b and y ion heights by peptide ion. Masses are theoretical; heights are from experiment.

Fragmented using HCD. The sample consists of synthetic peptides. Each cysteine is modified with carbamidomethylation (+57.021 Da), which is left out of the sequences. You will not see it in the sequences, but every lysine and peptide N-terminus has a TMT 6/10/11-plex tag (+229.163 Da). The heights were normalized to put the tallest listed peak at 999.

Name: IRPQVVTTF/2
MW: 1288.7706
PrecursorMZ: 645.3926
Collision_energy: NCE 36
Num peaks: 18
166.086 410 y1
267.134 569 y2
343.254 80 b1
362.737 230 b4++
368.182 60 y3
412.271 480 b5++
461.805 829 b6++
499.355 160 b2
512.329 999 b7++
562.853 569 b8++
596.408 70 b3
724.467 150 b4
791.430 20 y7
823.535 400 b5
922.604 559 b6
947.531 120 y8
1023.651 390 b7
1124.699 70 b8

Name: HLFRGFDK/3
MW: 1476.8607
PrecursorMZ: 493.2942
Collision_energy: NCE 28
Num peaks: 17
184.118 30 b1++
240.660 50 b2++
314.194 30 b3++
367.229 709 b1
376.276 999 y1
392.245 330 b4++
420.756 50 b5++
426.250 60 y5++
480.313 639 b2
491.303 579 y2
494.290 120 b6++
499.785 120 y6++
551.803 909 b7++
556.327 370 y7++
627.382 220 b3
638.371 230 y3
695.393 779 y4

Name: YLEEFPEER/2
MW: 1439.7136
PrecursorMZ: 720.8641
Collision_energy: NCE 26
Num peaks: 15
175.119 470 y1
304.162 999 y2
393.234 310 b1
506.318 180 b2
530.257 120 y4
635.360 290 b3
677.325 440 y5
764.403 609 b4
806.368 210 y6
911.471 579 b5
935.411 200 y7
1008.524 30 b6
1048.495 350 y8
1137.567 699 b7
1266.609 280 b8

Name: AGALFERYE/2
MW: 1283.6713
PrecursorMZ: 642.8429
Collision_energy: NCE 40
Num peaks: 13
148.060 60 y1
301.207 300 b1
311.124 250 y2
358.229 170 b2
429.266 629 b3
467.225 350 y3
487.785 490 b7++
542.350 999 b4
569.316 60 b8++
689.418 500 b5
818.461 270 b6
927.457 70 y7
984.479 270 y8

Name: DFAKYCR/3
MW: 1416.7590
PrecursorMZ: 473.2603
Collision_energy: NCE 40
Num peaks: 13
175.119 709 y1
335.150 120 y2
345.197 599 b1
428.239 30 y4++
460.784 999 b4++
463.758 100 y5++
492.266 410 b2
498.213 160 y3
537.292 559 y6++
542.316 200 b5++
563.303 290 b3
855.471 30 y4
926.508 80 y5

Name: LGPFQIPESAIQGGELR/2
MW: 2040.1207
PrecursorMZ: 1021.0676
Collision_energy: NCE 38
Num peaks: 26
175.119 420 y1
288.203 569 y2
343.254 999 b1
400.276 719 b2
417.246 30 y3
474.267 50 y4
497.328 40 b3
531.289 140 y5
578.801 10 y11++
644.397 230 b4
659.347 100 y6
772.456 979 b5
843.468 60 y8
885.540 490 b6
930.500 240 y9
1059.543 40 y10
1111.635 40 b8
1156.596 859 y11
1198.667 30 b9
1269.680 200 y12
1382.788 30 b11
1397.738 60 y13
1510.847 10 b12
1544.807 20 y14
1641.859 50 y15
1698.881 100 y16

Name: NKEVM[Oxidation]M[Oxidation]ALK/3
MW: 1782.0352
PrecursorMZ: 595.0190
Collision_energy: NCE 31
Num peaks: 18
344.213 91 b1
351.239 136 b2++
376.276 500 y1
415.760 908 b3++
427.737 91 y5++
465.295 999 b4++
489.360 454 y2
538.812 545 b5++
560.397 363 y3
612.330 272 b6++
647.849 272 b7++
704.391 182 b8++
707.432 182 y4
720.422 91 y8++
830.514 91 b3
854.468 136 y5
929.582 136 b4
953.536 45 y6

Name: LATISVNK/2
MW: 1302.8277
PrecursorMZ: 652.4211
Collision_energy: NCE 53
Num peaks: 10
343.254 999 b1
376.276 240 y1
414.291 879 b2
490.319 190 y2
515.339 589 b3
589.387 60 y3
628.423 130 b4
676.419 80 y4
715.455 110 b5
890.551 10 y6

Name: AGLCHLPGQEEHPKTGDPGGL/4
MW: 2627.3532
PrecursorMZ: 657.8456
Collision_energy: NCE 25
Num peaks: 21
343.198 120 y4
384.705 430 b5++
441.247 559 b6++
520.259 20 b12+++
535.806 30 y9++
583.299 120 y15+++
604.335 10 y10++
620.993 30 y16+++
631.344 80 b4
646.835 30 b10++
668.857 20 y11++
671.696 10 b14+++
711.356 10 b11++
762.728 180 b17+++
768.402 70 b5
779.885 30 b12++
825.918 20 y14++
874.444 999 y15++
881.486 50 b6
930.986 50 y16++
1070.604 30 y9

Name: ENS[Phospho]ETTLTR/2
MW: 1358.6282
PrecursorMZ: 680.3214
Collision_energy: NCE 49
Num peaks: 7
175.119 999 y1
276.167 150 y2
359.213 390 b1
389.251 100 y3
473.256 260 b2
490.298 120 y4
591.346 130 y5

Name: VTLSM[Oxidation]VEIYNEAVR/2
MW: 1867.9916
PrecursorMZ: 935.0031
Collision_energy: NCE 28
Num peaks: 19
175.119 410 y1
329.239 999 b1
345.224 300 y3
430.286 470 b2
474.267 70 y4
543.370 470 b3
588.310 60 y5
630.402 280 b4
751.373 200 y6
777.438 170 b5
864.457 380 y7
876.506 100 b6
993.500 220 y8
1005.549 200 b7
1092.568 210 y9
1118.633 110 b8
1281.696 40 b9
1326.636 120 y11
1540.768 150 y13